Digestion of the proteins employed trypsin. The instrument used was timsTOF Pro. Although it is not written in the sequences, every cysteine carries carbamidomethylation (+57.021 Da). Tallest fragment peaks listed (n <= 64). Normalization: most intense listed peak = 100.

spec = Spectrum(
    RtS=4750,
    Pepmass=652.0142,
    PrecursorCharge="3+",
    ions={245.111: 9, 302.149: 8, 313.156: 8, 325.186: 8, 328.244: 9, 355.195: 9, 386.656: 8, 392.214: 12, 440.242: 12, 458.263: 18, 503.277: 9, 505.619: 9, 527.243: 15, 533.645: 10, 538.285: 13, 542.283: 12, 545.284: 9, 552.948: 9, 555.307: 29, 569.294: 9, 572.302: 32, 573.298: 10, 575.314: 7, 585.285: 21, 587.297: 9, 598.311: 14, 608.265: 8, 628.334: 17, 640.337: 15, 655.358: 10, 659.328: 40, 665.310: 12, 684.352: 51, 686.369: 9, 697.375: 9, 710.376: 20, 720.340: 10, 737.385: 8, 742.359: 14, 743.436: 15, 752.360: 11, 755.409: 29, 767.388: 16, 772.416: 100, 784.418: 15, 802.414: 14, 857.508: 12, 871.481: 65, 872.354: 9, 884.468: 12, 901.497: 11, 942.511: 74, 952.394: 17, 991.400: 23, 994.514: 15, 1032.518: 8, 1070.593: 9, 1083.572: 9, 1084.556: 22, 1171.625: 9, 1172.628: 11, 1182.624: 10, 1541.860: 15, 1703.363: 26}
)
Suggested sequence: VELDQVVTQAVLSNPDVK - 0.99
Chemical formula: C85H144N22O30
Monoisotopic mass: 1953.0419 Da
Intensity explained: 46%
Backbone bonds with an ion: 11 of 17
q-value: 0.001
Annotation: y4-H2O (440.242) | y4 (458.263) | y15^3 (538.285) | y5 (572.302) | b5 (585.285) | y6 (659.328) | b6 (684.352) | y7 (772.416) | y8 (871.481) | b8 (884.468) | y9 (942.511) | b9-H2O (994.514) | y10 (1070.593) | b10 (1083.572) | y11 (1171.625) | y11 isotope (1172.628) | b11 (1182.624)